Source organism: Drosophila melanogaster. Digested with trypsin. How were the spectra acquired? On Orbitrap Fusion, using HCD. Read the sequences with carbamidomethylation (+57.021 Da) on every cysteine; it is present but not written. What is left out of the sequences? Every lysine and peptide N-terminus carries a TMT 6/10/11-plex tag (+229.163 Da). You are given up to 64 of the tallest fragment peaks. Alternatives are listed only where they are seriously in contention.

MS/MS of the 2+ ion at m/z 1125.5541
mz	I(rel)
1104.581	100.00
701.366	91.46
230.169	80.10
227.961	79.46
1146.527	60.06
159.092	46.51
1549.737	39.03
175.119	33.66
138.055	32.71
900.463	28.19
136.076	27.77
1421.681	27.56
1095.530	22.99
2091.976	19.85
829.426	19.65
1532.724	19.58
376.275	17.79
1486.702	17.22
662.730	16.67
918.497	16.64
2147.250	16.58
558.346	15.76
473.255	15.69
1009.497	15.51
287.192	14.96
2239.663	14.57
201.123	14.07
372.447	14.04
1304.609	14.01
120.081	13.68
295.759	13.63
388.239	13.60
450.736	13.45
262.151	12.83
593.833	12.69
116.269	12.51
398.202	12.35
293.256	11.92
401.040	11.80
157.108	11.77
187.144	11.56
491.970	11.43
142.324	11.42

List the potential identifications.
1) GEGLDQAMDWLSNTLQSR (confidence 99%)

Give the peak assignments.
157.108	y1-H2O
159.092	imm. W
175.119	y1
201.123	internal LS
230.169	cleaved tag
262.151	y2
287.192	b1
388.239	a2
473.255	b3
701.366	b5
829.426	b6
900.463	b7
918.497	y8
1104.581	y9
1146.527	b9
1421.681	y12
1532.724	b12
1549.737	y13

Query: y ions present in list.
y1, y2, y8, y9, y12 and y13.

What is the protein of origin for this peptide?
ADP-ribosylation factor-like protein 1 (Arl1, P25160), residues 162 to 179.

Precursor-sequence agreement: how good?
The theoretical m/z is 1125.5547, which gives an error of -0.6 ppm.

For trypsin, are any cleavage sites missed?
No site was missed.